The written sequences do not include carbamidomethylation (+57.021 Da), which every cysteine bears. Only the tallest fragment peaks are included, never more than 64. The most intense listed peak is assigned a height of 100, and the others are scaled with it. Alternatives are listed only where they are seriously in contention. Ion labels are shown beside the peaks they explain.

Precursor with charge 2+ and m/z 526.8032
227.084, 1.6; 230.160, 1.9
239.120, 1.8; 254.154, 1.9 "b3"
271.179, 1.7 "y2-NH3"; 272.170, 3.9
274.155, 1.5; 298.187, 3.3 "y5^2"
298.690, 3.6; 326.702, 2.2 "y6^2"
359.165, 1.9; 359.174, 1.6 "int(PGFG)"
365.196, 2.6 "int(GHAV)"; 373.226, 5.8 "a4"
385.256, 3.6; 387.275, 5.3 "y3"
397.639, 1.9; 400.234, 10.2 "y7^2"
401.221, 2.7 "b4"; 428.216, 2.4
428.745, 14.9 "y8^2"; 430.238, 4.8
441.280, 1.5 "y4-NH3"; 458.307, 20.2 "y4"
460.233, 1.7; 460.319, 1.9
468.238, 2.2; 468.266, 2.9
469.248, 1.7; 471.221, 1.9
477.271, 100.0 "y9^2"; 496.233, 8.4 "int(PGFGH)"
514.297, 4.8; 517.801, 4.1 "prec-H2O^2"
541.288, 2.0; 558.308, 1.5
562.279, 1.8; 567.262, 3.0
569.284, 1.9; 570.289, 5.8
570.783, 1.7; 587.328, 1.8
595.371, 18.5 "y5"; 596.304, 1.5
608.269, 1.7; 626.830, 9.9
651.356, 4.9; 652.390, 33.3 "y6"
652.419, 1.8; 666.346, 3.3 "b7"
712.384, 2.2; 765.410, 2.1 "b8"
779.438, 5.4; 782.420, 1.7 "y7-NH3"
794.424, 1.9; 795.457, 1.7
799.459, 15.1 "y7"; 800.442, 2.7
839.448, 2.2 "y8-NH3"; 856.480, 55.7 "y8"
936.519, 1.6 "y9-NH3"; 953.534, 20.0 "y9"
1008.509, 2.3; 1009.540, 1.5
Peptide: VPGFGHAVLR, 0.99
Mass error: -0.8 ppm | Share of listed intensity explained: 77% | Backbone bonds with an ion: 8 of 9 | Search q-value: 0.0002 | Measured neutral mass: 1051.592 Da | Peptide ends: one end was not made by the enzyme

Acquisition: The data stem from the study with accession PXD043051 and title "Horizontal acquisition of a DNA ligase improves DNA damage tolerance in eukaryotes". Source species: Adineta vaga. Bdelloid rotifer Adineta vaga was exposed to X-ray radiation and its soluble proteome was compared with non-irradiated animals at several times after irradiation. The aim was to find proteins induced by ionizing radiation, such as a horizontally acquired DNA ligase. Sample details: material: whole animal soluble protein extract. Enzyme used for proteolysis: trypsin. These spectra were measured on timsTOF Pro.